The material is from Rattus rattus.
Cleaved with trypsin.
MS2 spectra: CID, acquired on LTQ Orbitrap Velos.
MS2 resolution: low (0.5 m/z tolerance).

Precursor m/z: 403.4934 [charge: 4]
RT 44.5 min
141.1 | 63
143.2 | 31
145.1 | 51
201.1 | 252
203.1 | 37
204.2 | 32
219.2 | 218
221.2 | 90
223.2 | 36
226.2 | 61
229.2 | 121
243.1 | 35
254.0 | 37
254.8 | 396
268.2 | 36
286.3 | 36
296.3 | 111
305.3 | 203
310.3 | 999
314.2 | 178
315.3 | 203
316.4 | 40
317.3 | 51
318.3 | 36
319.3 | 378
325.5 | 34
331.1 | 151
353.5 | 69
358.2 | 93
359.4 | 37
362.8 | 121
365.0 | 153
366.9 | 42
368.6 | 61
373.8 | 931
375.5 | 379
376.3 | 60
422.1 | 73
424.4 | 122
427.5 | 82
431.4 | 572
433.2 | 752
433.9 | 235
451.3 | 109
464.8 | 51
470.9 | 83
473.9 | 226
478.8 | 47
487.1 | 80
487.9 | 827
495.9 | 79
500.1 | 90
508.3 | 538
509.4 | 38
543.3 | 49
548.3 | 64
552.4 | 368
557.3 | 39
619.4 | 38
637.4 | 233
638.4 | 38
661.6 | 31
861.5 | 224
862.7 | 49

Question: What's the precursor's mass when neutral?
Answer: Taking the proton mass 1.00728 off the m/z and then multiplying by 4 gives 1609.944 Da.

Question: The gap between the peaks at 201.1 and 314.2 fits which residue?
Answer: A difference of 113.1 is observed; it matches leucine or isoleucine (L/I), residue mass 113.1.

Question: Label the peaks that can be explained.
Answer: 451.3 -> y1 +K(itraq8), 226.2 -> y1 2+, 508.3 -> y2 +G, 254.8 -> y2 2+, 637.4 -> y3 +E, 319.3 -> y3 2+, 375.5 -> y4 2+ +L, 433.2 -> y5 2+ +D, 470.9 -> y7 3+ +LK(itraq8), 500.1 -> y8 3+ +S, 201.1 -> b2 +(ac)-AS, 314.2 -> b3 +L, 373.8 -> b4 2+ +K(itraq8), 861.5 -> b5 +D, 431.4 -> b5 2+, 487.9 -> b6 2+ +L, 552.4 -> b7 2+ +E, 619.4 -> y3-H2O, 424.4 -> y5-H2O 2+, 296.3 -> b3-H2O, 365.0 -> b4-H2O 2+, 286.3 -> a3, 509.4 -> y2 iso1, 638.4 -> y3 iso1, 862.7 -> b5 iso1

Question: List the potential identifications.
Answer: (ac)-ASLK(itraq8)DLEGK(itraq8)
Confidence: 99%

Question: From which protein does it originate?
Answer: Fatty acid-binding protein 5 (Fabp5, P55053, Rattus norvegicus), residues 2 to 10.

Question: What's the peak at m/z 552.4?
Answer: The ion b7 2+ gives the peak at m/z 552.4; it corresponds to the first 7 residues (ASLKDLE), charge 2+.